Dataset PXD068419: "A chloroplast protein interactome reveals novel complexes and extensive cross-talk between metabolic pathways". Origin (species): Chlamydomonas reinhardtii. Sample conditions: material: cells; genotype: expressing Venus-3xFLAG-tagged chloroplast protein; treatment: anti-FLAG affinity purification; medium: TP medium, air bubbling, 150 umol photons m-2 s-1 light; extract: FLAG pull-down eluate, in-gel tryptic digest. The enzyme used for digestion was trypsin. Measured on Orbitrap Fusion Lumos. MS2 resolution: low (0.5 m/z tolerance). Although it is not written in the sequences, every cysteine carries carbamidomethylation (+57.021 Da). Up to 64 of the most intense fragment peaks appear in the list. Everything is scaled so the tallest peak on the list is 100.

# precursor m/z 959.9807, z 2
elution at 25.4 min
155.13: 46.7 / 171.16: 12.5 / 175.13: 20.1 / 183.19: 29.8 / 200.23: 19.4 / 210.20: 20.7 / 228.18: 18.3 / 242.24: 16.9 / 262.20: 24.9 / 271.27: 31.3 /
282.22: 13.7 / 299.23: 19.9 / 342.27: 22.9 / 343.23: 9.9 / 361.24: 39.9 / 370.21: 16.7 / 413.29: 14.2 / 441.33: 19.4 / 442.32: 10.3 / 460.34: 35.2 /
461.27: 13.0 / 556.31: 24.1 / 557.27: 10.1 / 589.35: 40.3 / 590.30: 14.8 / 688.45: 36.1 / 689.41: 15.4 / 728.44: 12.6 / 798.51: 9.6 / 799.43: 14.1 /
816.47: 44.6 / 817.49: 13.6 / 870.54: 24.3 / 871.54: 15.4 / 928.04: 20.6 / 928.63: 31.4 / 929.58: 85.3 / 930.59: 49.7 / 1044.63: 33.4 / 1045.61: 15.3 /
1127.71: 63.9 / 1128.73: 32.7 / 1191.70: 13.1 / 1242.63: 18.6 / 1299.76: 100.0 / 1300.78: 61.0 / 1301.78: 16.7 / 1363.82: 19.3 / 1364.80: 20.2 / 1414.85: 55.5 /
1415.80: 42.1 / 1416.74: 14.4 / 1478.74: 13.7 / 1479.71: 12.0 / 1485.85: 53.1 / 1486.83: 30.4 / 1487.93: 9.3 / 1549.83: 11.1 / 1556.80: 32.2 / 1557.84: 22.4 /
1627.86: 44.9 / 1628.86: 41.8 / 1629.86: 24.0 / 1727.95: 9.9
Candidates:
1. KVAAADGDM[Oxidation]DLQVEVVSR 99%
Modified residues: oxidation on M9
Molecular formula: C79H135N23O30S
Calculated mass: 1917.9466 Da
Precursor error: +0.1 ppm
Peaks accounted for:
175.13 y1
200.23 a2
210.20 b2-H2O
228.18 b2
262.20 y2
271.27 a3
282.22 b3-NH3
299.23 b3
342.27 a4
361.24 y3
370.21 b4
413.29 a5
441.33 b5
460.34 y4
461.27 y4 isotope
556.31 b6
557.27 b6 isotope
589.35 y5
590.30 y5 isotope
688.45 y6
689.41 y6 isotope
728.44 b8
798.51 y7-H2O
799.43 y7-NH3
816.47 y7
817.49 y7 isotope
929.58 y8
930.59 y8 isotope
1044.63 y9
1045.61 y9 isotope
1191.70 y10
1363.82 y12
1364.80 y12 isotope
1478.74 y13
1479.71 y13 isotope
1549.83 y14